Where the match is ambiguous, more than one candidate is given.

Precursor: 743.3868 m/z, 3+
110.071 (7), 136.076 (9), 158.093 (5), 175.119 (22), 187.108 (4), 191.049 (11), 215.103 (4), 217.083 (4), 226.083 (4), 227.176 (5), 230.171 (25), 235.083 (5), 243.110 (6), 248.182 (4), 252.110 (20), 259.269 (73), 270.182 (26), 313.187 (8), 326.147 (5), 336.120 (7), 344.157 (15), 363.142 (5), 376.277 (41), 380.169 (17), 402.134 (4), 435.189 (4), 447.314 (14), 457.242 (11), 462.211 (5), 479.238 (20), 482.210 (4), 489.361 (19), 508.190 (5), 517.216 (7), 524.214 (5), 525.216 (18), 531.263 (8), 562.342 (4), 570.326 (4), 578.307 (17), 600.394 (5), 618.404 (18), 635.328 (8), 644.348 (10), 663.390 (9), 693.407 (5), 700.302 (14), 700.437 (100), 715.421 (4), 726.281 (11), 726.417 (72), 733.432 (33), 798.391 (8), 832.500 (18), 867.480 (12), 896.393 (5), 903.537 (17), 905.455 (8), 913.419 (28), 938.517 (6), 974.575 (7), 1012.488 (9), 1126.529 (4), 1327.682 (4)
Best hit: NHQVVGYDVNQAAVDELK(tmt)
Probability correct: 99%
Formula: C94[13C]4H155N26[15N]O32 | Calculated mass: 2227.1436 Da | Matched intensity: 41% | Bond coverage: 16 of 17 | Stretches of unproven order: N1-H2
Annotation:
376.28,y1
733.43,y4
913.42,b8
230.17,tag ion
479.24,b4
252.11,b2
489.36,y2
618.40,y3
832.50,y5
380.17,b3
578.31,b5
903.54,y6
1012.49,b9
136.08,imm. Y
798.39,b7
635.33,b6
336.12,internal-GYD
974.58,y7
110.07,imm. H
363.14,b3-NH3
462.21,b4-NH3
600.39,y3-H2O
896.39,b8-NH3
235.08,b2-NH3
1126.53,b10
715.42,y4-H2O
435.19,internal-VGYD

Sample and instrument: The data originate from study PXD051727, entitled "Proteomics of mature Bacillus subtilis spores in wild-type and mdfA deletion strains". Sample source (organism): Bacillus subtilis PY79. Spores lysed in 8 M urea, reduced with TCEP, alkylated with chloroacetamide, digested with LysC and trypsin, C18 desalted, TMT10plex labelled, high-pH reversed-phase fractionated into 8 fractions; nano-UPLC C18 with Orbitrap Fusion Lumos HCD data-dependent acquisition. Recorded for this sample: strain: PY79; material: mature spores; extract: high pH reversed-phase peptide fraction; fraction: 1. The peptides come from proteins digested with trypsin.